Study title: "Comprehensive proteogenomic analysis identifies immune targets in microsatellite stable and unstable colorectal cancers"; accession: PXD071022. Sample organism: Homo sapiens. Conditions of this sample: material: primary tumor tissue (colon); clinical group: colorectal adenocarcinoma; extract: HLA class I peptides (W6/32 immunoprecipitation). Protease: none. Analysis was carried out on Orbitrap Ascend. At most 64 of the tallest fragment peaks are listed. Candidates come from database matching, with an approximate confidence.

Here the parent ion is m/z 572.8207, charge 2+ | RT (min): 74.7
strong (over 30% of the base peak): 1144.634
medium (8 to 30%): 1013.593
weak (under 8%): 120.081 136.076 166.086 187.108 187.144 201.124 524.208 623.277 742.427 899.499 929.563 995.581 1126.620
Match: EVMRILPRM
Confidence: 90%
Modifications: none
Elemental formula: C49H89N15O12S2
Error: +1.0 ppm
Bonds covered: 2 of 8
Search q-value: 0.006
Source protein: NADH-ubiquinone oxidoreductase 75 kDa subunit, mitochondrial (NDUFS1, P28331)
Location: 269-277
Observed mass: 1143.627 Da
Residues the ladder does not order: E1-L6, P7-R8
Assigned peaks:
1144.63	precursor
995.58	b8
899.50	y7-NH3
201.12	a2
742.43	b6